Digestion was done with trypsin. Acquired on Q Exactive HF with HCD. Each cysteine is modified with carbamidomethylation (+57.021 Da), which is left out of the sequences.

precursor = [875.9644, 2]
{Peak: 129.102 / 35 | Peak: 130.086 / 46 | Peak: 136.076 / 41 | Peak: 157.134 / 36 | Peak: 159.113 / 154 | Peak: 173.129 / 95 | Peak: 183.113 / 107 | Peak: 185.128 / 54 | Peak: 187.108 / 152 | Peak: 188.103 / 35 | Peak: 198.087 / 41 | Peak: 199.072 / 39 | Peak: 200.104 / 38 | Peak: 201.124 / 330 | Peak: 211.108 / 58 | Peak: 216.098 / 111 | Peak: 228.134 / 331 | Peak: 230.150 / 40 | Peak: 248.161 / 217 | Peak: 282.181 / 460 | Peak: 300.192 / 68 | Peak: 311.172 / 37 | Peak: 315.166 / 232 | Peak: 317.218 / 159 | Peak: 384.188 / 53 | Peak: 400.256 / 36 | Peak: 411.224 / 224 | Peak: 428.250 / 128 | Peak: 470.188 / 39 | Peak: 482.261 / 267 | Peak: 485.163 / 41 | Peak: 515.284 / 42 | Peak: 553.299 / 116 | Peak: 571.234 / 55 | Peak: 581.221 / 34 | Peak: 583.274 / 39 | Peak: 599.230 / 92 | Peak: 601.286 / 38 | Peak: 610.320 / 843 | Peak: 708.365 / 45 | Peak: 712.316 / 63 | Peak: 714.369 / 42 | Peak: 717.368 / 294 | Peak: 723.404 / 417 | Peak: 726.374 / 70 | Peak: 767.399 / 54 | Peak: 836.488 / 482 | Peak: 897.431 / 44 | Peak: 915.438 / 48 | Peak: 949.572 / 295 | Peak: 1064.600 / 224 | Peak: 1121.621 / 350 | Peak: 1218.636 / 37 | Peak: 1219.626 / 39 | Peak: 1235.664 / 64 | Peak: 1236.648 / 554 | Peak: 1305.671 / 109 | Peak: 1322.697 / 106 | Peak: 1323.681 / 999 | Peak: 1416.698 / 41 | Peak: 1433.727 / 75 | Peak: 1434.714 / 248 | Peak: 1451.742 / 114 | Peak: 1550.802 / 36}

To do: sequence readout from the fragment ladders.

The precursor sits at m/z 875.9644 with charge 2+, so the neutral mass is 1749.914 Da.

Start at 19.018 (water plus a proton) and follow the y series from the C-terminus:
y2 248.161: +229.143 = a gap consistent with K + T
y3 411.224: +163.063 = Y
y4 482.261: +71.037 = A
y5 553.299: +71.038 = A
y6 610.320: +57.021 = G
y7 723.404: +113.084 = L/I
y8 836.488: +113.084 = L/I
y9 949.572: +113.084 = L/I
y10 1064.600: +115.028 = a gap consistent with D
y11 1121.621: +57.021 = G
y12 1236.648: +115.027 = a gap consistent with D
y13 1323.681: +87.033 = S
y14 1451.742: +128.061 = Q
y15 1550.802: +99.060 = V
From: last y ion; to: whole peptide (MH+); difference: 200.12 = a gap consistent with L/I + S, or T + V

b series, read from the N-terminus, starting from a proton (1.007):
b2 201.124: +200.117 = a gap consistent with L/I + S, or T + V
b3 300.192: +99.068 = V
b4 428.250: +128.058 = Q
b5 515.284: +87.034 = S
b ion 915.438: +400.154 = an open gap

Reading, N- to C-terminus: <gap 200.117>VQS<gap 115.027>G<gap 115.028>LLLGAAY<gap 229.143> (unresolved stretches are given as masses). Mass does not tell L from I, so L stands for either.

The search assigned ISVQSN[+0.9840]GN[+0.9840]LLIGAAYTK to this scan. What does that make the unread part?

200.117 = IS (calculated 200.116)
115.027 = N[+0.9840] (calculated 115.027)
115.028 = N[+0.9840] (calculated 115.027)
229.143 = TK (calculated 229.143)
Its calculated mass is 1749.915 Da, and the precursor gives 1749.914.

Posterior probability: 99%
Annotation: 129.102 is y1-H2O+ | 130.086 is y1-NH3+ | 136.076 is immonium Y | 159.113 is internal SV-CO | 173.129 is a2+ | 183.113 is b2-H2O+ | 187.108 is internal SV | 188.103 is internal QS-CO | 198.087 is internal QS-H2O | 200.104 is internal GAA | 201.124 is b2+ | 216.098 is internal QS | 228.134 is internal VQ | 230.150 is y2-H2O+ | 248.161 is y2+ | 282.181 is b3-H2O+ | 300.192 is b3+ | 315.166 is internal SVQ | 400.256 is a4+ | 411.224 is y3+ | 428.250 is b4+ | 482.261 is y4+ | 515.284 is b5+ | 553.299 is y5+ | 610.320 is y6+ | 717.368 is y14-H2O++ | 723.404 is y7+ | 726.374 is y14++ | 767.399 is y15-NH3++ | 836.488 is y8+ | 897.431 is b9-H2O+ | 915.438 is b9+ | 949.572 is y9+ | 1064.600 is y10+ | 1121.621 is y11+ | 1218.636 is y12-H2O+ | 1219.626 is y12-NH3+ | 1236.648 is y12+ | 1305.671 is y13-H2O+ | 1322.697 is b14-H2O+ | 1323.681 is y13+ | 1433.727 is y14-H2O+ | 1434.714 is y14-NH3+ | 1451.742 is y14+ | 1550.802 is y15+